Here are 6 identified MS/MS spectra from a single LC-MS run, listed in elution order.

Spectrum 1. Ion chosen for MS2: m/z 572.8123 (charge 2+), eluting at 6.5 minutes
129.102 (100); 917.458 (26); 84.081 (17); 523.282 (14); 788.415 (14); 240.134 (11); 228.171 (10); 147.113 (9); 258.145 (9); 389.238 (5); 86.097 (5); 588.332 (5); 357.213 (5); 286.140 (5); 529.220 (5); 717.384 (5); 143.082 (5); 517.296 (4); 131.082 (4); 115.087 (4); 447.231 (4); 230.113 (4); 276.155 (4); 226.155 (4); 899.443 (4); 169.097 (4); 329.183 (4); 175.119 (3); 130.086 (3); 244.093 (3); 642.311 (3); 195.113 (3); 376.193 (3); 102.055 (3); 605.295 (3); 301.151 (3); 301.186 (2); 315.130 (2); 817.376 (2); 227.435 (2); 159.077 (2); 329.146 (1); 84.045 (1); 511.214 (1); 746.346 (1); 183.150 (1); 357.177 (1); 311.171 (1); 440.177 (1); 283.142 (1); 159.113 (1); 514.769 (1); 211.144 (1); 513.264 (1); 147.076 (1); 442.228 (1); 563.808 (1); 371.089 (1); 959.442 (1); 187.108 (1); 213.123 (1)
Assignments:
y1 +K	147.113
y2 +E	276.155
y3 +I	389.238
y5 +GA	517.296
y6 +A	588.332
y7 +E	717.384
y8 +A	788.415
y9 +E	917.458
y10^2+ +K	523.282
b2 +VK	228.171
b3 +E	357.213
y1-H2O	129.102
y1-NH3	130.086
y2-H2O	258.145
y9-H2O	899.443
y10-NH3^2+	514.769
b2-NH3	211.144
p-H2O^2+	563.808
internal-KEA-H2O	311.171
internal-AEAG	329.146
internal-KEA	329.183
imm(E-H2O)	84.045
imm(K-NH3)	84.081
imm(L/I)	86.097
imm(E)	102.055
Proposed peptides:
* VKEAEAGAIEK (prob. 99%)
Precursor error: -3.1 ppm

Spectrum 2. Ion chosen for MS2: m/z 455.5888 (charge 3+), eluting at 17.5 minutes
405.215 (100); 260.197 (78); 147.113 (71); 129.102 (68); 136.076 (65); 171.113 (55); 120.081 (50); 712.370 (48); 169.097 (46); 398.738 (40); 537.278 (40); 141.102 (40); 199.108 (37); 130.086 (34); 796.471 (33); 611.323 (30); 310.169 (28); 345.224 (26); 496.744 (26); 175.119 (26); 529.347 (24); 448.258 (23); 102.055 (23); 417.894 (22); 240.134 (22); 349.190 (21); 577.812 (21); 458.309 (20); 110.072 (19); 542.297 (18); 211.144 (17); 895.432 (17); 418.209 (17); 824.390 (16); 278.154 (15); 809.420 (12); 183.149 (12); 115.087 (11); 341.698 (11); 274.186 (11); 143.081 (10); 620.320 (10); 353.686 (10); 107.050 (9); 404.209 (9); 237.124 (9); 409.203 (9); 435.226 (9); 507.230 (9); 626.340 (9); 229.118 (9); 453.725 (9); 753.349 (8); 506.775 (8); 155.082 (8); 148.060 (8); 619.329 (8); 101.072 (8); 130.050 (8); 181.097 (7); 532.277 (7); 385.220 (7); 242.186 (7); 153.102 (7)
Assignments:
y1 +K	147.113
y2 +L	260.197
y7	796.471
y7^2+	398.738
y9^2+ +TD	506.775
y10^2+ +A	542.297
y11^2+ +A	577.812
y12^2+ +P	626.340
y12^3+	417.894
b2 +IP	211.144
y1-H2O	129.102
y1-NH3	130.086
y2-H2O	242.186
y6-NH3^2+	341.698
a2	183.149
internal-PAA	240.134
internal-PARPD	537.278
Proposed peptides:
* IPAATDPARPDLK (prob. 99%)
Precursor error: -1.0 ppm
Probable second peptide in the scan: TPTYVAMK/2 at m/z 455.74, with b2 199.108, y2 278.154, y3 349.190, y4 448.258, y5 611.323, y6 712.370, y7 809.420

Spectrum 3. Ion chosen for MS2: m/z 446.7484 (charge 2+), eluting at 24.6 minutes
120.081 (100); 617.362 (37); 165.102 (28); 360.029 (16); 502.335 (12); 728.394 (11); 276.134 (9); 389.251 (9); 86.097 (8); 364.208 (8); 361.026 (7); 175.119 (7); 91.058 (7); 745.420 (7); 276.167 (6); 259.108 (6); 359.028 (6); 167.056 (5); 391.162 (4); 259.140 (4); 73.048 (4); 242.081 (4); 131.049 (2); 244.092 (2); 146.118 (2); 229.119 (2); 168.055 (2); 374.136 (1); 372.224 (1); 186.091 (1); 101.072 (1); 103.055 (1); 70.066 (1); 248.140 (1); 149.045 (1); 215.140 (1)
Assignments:
y1 +R	175.119
y2 +T	276.167
y3 +I	389.251
y4 +I	502.335
y5 +D	617.362
y6 +Q	745.420
b2 +FQ	276.134
b3 +D	391.162
y2-NH3	259.140
y3-NH3	372.224
y6-NH3	728.394
y6-H2O^2+	364.208
b2-NH3	259.108
b3-NH3	374.136
a2	248.140
internal-IT	215.140
internal-DI	229.119
internal-QD	244.092
imm(L/I)	86.097
imm(Q)	101.072
imm(F)	120.081
Proposed peptides:
* FQDIITR (prob. 99%)
Precursor error: +0.9 ppm

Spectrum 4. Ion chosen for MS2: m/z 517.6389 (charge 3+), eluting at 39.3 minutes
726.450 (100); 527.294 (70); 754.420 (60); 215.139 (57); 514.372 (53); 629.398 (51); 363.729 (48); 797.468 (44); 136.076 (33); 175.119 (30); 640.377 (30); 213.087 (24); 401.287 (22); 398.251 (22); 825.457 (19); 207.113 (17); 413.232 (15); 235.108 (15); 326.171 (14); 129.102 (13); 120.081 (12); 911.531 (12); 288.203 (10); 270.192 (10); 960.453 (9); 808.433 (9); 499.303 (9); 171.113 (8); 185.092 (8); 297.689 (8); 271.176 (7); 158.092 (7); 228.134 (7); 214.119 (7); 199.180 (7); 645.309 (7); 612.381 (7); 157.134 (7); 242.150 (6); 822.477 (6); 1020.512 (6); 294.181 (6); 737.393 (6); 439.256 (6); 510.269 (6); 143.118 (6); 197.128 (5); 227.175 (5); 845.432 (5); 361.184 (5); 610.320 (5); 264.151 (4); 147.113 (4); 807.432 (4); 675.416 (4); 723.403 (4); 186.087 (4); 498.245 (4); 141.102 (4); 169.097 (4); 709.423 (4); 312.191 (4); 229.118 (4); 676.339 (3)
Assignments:
y1 +R	175.119
y2 +I	288.203
y3 +I	401.287
y4 +I	514.372
y5 +D	629.398
y6 +P	726.450
y6^2+	363.729
y8 +NA	911.531
b2 +RL	270.192
b3 +Q	398.251
b4 +E	527.294
b4^2+	264.151
b5 +L	640.377
b6 +N	754.420
b7 +A	825.457
b7^2+	413.232
y1-NH3	158.092
y2-NH3	271.176
y6-NH3	709.423
b4-NH3	510.269
b6-NH3	737.393
b7-NH3	808.433
b9-NH3	1020.512
a5	612.381
a7	797.468
internal-AP-CO	141.102
internal-AP	169.097
internal-PD-CO	185.092
internal-NA	186.087
internal-II-CO	199.180
internal-PD	213.087
internal-II	227.175
internal-LN	228.134
internal-DI	229.118
internal-LQ	242.150
internal-PDI	326.171
internal-PDII	439.256
Proposed peptides:
* RLQELNAPDIIIR (prob. 99%)
Precursor error: +0.5 ppm

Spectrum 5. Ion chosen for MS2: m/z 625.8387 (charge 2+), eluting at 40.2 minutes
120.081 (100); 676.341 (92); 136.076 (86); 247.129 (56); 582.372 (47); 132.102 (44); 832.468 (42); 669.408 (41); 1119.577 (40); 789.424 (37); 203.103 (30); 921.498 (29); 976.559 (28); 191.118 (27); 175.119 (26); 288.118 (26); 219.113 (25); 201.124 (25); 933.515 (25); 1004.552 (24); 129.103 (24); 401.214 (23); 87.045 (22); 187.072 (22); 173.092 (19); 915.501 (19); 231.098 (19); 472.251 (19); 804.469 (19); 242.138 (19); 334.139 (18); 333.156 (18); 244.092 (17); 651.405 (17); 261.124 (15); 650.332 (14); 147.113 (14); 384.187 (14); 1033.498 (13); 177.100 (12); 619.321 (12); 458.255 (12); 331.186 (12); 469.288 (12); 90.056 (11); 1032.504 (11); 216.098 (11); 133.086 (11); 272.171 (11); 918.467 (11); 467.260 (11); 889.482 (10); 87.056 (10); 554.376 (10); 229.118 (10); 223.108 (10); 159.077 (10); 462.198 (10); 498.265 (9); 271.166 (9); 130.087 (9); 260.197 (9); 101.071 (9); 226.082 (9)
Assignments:
y1 +L	132.102
y2 +D	247.129
b4	469.288
b5 +L	582.372
b6 +S	669.408
b7 +Y	832.468
b8 +T	933.515
b8^2+	467.260
b9 +A	1004.552
b10 +D	1119.577
y2-H2O	229.118
b8-H2O	915.501
b8-H2O^2+	458.255
a5	554.376
a7	804.469
a9	976.559
internal-TAD	288.118
imm(Q)	101.071
imm(Y)	136.076
Proposed peptides:
* RIQALSYTADL (prob. 99%)
Precursor error: -3.0 ppm

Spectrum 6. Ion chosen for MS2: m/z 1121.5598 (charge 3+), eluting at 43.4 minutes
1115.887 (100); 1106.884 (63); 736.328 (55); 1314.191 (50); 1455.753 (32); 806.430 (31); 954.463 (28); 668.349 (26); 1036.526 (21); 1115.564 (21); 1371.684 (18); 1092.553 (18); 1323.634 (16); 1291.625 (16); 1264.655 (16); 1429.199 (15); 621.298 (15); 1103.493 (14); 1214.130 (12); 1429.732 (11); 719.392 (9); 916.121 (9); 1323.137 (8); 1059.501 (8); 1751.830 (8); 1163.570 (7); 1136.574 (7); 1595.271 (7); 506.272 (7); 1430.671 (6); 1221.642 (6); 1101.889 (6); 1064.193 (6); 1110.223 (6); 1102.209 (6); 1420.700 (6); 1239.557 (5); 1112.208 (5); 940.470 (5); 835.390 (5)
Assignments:
y6	719.392
y11	1221.642
y13 +PH	1455.753
y14^2+ +R	806.430
y18^2+	1036.526
y22^2+	1214.130
y23^2+ +T	1264.655
y24^2+ +V	1314.191
y25^2+ +D	1371.684
y26^2+ +D	1429.199
b4	506.272
b5 +D	621.298
b6 +D	736.328
b7 +V	835.390
b10 +TGV	1092.553
b11 +A	1163.570
b12 +Q	1291.625
b16	1751.830
b17^2+ +R	954.463
y26-NH3^2+	1420.700
p-H2O^3+	1115.564
p-NH3^3+	1115.887
Proposed peptides:
* TTFRDDVTGVAQPSFERPHALGFNTMLQAR (prob. 90%)
Precursor error: -1.5 ppm

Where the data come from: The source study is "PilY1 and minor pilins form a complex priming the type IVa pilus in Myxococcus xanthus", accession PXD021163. This one is from Myxococcus xanthus DK 1622. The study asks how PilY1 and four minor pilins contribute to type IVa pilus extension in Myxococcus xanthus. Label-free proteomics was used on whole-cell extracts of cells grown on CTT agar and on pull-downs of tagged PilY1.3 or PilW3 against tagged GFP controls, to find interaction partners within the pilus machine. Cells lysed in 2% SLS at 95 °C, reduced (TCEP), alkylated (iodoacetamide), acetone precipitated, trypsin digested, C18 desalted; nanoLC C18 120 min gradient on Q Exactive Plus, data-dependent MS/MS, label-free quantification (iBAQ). The sample: strain: DK1622 derivative. Enzyme used for proteolysis: trypsin.